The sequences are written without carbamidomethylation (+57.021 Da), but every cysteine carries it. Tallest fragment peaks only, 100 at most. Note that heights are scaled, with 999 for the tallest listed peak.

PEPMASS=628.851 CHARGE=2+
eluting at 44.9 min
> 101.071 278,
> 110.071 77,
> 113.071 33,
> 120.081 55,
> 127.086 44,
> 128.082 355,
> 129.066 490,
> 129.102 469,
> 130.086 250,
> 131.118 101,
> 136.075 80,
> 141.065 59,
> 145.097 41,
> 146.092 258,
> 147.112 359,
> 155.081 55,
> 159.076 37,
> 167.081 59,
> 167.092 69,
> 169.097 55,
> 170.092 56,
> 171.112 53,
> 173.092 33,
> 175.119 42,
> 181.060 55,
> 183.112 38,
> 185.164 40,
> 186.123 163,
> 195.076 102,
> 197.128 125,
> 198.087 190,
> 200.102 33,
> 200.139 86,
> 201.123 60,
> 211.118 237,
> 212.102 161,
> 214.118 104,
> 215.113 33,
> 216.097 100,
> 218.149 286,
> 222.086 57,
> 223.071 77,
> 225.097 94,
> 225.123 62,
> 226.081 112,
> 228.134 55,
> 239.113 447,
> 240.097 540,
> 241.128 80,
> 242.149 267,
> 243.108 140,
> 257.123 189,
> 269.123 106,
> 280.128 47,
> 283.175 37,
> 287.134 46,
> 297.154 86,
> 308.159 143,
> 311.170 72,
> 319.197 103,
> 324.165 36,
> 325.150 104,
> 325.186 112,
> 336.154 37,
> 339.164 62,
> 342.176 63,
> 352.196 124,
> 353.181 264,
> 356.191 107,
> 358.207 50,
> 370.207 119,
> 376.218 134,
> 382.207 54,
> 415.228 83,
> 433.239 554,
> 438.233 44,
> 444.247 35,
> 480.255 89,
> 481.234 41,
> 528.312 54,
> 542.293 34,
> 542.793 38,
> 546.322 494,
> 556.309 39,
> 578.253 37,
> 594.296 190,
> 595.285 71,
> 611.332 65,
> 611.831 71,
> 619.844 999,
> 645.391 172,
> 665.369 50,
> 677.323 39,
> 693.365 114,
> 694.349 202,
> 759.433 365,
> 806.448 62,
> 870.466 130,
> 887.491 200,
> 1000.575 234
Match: QQLQNVLGGTAK, 0.99
Chemical formula: C53H93N17O18
Monoisotopic mass: 1255.6884 Da
Intensity explained: 69%
Bond coverage: 10 of 11
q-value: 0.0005
Residues whose order the peaks leave open: none
What each peak is:
  101.07 a1
  129.10 y1-H2O
  130.09 y1-NH3
  141.07 internal GT-H2O
  145.10 internal TA-CO
  147.11 y1
  155.08 internal TA-H2O
  159.08 internal GT
  171.11 internal LG
  173.09 internal TA
  186.12 internal NV-CO
  198.09 internal GGT-H2O
  200.14 y2-H2O
  201.12 y2-NH3
  214.12 internal NV
  215.11 internal QN-CO
  216.10 internal GGT
  218.15 y2
  228.13 internal LGG
  239.11 b2-H2O
  240.10 b2-NH3
  242.15 internal QL
  243.11 internal QN
  257.12 b2
  287.13 internal GGTA
  319.20 y3
  342.18 internal QNV
  352.20 b3-H2O
  353.18 b3-NH3
  356.19 internal LQN
  358.21 y4-H2O
  370.21 b3
  376.22 y4
  415.23 y5-H2O
  433.24 y5
  444.25 y9²⁺
  480.26 b4-H2O
  481.23 b4-NH3
  528.31 y6-H2O
  546.32 y6
  556.31 y11-NH3²⁺
  594.30 b5-H2O
  595.29 b5-NH3
  619.84 precursor-H2O²⁺
  645.39 y7
  693.37 b6-H2O
  694.35 b6-NH3
  759.43 y8
  806.45 b7-H2O
  870.47 y9-NH3
  887.49 y9
  1000.58 y10

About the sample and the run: This one is from Brugia malayi. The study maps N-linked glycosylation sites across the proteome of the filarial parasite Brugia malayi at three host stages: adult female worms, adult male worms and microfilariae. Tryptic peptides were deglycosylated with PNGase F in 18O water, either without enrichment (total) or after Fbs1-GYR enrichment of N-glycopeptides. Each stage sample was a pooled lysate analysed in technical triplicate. Peptides were produced with trypsin as the protease. The fragmentation method was HCD, and the measurements were made on Q Exactive.